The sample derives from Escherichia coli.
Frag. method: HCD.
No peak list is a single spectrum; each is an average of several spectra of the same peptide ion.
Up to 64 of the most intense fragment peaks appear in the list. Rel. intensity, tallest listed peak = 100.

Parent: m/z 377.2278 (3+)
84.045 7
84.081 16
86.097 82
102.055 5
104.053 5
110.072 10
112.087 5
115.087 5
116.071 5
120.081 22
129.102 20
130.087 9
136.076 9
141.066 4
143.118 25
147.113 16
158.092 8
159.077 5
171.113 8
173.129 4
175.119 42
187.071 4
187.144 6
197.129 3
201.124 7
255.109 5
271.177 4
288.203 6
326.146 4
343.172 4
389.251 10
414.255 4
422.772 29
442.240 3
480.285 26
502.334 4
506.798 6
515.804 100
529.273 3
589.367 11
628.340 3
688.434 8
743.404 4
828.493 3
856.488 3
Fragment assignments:
- 86.097: imm(L/I)
- 112.087: imm(R-NH3)
- 143.118: a2
- 158.092: y1-NH3
- 159.077: int. AD-CO
- 171.113: b2
- 173.129: int. SL-CO
- 175.119: y1
- 187.071: int. AD
- 201.124: int. SL
- 271.177: y2-NH3
- 288.203: y2
- 343.172: int. ADR
- 389.251: y3
- 414.255: y7-NH3²⁺
- 422.772: y7²⁺
- 442.240: b4
- 480.285: y8²⁺
- 502.334: y4
- 506.798: y9-H2O²⁺
- 515.804: y9²⁺
- 589.367: y5
- 628.340: b6
- 688.434: y6
Best match: VADRVSLTLR - high
Order not shown by the fragments: none